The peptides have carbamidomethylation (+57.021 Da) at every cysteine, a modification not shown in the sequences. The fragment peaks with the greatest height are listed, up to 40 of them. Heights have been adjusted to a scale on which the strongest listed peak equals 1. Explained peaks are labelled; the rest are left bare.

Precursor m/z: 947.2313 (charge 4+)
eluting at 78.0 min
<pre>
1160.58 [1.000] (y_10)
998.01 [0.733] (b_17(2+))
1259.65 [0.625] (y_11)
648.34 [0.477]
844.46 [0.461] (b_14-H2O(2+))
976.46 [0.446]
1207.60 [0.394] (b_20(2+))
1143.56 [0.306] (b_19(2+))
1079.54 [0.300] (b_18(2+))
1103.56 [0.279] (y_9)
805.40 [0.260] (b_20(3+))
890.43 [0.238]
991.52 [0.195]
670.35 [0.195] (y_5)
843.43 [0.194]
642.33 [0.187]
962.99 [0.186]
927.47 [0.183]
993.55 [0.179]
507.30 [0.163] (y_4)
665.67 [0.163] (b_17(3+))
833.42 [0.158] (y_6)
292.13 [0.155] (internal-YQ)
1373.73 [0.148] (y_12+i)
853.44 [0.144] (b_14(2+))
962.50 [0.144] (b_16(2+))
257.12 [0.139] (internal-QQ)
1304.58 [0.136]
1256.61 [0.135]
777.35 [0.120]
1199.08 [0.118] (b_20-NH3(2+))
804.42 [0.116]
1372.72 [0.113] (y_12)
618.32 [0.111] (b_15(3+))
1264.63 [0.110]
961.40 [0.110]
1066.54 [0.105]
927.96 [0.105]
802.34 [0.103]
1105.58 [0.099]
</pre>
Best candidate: VINKDEYYSRPLQVM[Oxidation]AAYQQIVGGVNYYFNVK
Confidence: 90%
Modifications: oxidation on M15 | Precursor mass error: +1.0 ppm | Explained intensity: 64% | Backbone bonds with an ion: 13 of 31 | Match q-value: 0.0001 | From protein: Cystatin-D (CST5, P28325) | Protein positions: 58-89 | Organism: Homo sapiens | Precursor neutral mass: 3784.896 Da

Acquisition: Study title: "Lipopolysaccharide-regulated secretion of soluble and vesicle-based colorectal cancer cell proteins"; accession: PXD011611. Source organism: Homo sapiens. Proteolysis: trypsin. Run on Q Exactive, fragmented with HCD.